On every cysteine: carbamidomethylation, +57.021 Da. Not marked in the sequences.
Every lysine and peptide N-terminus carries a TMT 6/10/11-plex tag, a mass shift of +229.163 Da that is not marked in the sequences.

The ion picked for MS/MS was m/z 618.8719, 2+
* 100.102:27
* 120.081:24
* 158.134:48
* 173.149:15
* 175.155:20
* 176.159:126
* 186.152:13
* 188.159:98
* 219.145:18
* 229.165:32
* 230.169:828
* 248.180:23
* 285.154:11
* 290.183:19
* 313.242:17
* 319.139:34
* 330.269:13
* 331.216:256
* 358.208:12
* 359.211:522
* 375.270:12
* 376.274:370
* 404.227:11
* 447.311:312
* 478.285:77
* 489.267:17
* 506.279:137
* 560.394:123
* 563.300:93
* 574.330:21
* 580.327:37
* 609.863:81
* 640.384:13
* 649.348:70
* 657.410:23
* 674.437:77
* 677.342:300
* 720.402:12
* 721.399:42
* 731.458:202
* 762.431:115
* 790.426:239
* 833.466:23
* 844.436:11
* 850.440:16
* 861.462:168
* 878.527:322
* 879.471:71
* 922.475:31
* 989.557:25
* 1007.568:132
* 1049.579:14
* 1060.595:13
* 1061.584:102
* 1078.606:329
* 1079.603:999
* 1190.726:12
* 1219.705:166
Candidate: EFGNLAK (confidence 99%)
Theoretical neutral mass: 1235.7280 Da | Matched intensity: 63% | Protein match: Cytochrome b-c1 complex subunit 8 (NEMVEDRAFT_v1g236959, A7S636) | Location: 5-11 | Taxon: Nematostella vectensis | Neutral mass: 1235.729 Da | Stretches of unproven order: none
Labelled peaks: 120.081 = Imm-F; 230.169 = whole tag; 285.154 = internal GNL; 319.139 = internal FGN; 331.216 = a1; 359.211 = b1; 376.274 = y1; 447.311 = y2; 478.285 = a2; 506.279 = b2; 560.394 = y3; 563.300 = b3; 609.863 = parent-H2O++; 649.348 = a4; 657.410 = y4-NH3; 674.437 = y4; 677.342 = b4; 731.458 = y5; 762.431 = a5; 790.426 = b5; 833.466 = a6; 844.436 = b6-NH3; 861.462 = b6; 878.527 = y6

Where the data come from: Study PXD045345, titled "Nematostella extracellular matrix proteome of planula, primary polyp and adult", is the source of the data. The sample comes from Nematostella vectensis. Conditions of this sample: material: decellularized mesoglea (extracellular matrix). Proteolysis was carried out with trypsin. Instrument: Q Exactive.